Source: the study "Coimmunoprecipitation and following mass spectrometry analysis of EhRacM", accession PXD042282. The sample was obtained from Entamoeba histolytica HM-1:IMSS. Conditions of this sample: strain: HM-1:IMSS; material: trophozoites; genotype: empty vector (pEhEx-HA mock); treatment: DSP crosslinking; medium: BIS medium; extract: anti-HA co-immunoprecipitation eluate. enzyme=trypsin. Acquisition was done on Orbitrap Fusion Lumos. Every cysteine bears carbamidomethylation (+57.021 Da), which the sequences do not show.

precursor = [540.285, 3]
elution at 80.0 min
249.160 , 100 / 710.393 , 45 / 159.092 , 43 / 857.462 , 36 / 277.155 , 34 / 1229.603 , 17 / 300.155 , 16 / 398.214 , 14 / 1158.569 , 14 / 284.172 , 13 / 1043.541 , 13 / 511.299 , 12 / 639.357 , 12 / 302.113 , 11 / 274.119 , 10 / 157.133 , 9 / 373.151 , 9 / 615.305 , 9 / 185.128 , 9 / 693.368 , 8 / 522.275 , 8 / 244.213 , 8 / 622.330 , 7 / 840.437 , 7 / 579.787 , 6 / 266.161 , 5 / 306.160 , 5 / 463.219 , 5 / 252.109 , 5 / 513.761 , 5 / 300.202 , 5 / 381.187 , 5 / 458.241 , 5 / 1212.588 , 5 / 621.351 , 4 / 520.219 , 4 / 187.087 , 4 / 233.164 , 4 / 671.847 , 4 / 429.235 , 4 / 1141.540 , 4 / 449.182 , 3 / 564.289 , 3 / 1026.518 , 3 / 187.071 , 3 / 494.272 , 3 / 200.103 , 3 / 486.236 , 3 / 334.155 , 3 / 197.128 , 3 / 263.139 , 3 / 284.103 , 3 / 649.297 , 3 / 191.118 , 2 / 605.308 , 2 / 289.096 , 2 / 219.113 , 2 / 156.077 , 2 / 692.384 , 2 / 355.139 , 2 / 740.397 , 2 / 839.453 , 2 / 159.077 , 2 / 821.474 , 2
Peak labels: {"y2 +HK": 284.172, "y3 +N": 398.214, "y4 +L": 511.299, "y5 +Q": 639.357, "y6 +A": 710.393, "y7 +F": 857.462, "y7++": 429.235, "y8 +W": 1043.541, "y8++": 522.275, "y9 +D": 1158.569, "y9++": 579.787, "y10 +A": 1229.603, "y10++": 615.305, "y11++ +I": 671.847, "b2 +IY": 277.155, "y2-H2O": 266.161, "y3-NH3": 381.187, "y4-NH3": 494.272, "y5-NH3": 622.330, "y6-NH3": 693.368, "y7-NH3": 840.437, "y8-NH3": 1026.518, "y8-NH3++": 513.761, "y9-NH3": 1141.540, "y10-NH3": 1212.588, "a2": 249.160, "IA-CO internal": 157.133, "AD-CO internal": 159.077, "IA internal": 185.128, "AD internal": 187.071, "FA-CO internal": 191.118, "AQ internal": 200.103, "FA internal": 219.113, "NH internal": 252.109, "DW-CO internal": 274.119, "IAD internal": 300.155, "DW internal": 302.113, "WF-CO internal": 306.160, "WF internal": 334.155, "ADW internal": 373.151, "DWF internal": 449.182, "YIAD internal": 463.219, "IADW internal": 486.236, "ADWF internal": 520.219, "immonium W": 159.092}
Likeliest peptide: IYIADWFAQLNHK (confidence 99%)
Modifications: none; Chemical formula: C78H111N19O19; Calculated monoisotopic mass: 1617.8304 Da; Explained intensity: 90%; Cleavages seen: 10 of 12; Source protein: tyrosine--tRNA ligase (EHI_009240, C4LZ12); Residues: 80-92; Taxon: Entamoeba histolytica; Measured neutral mass: 1617.833 Da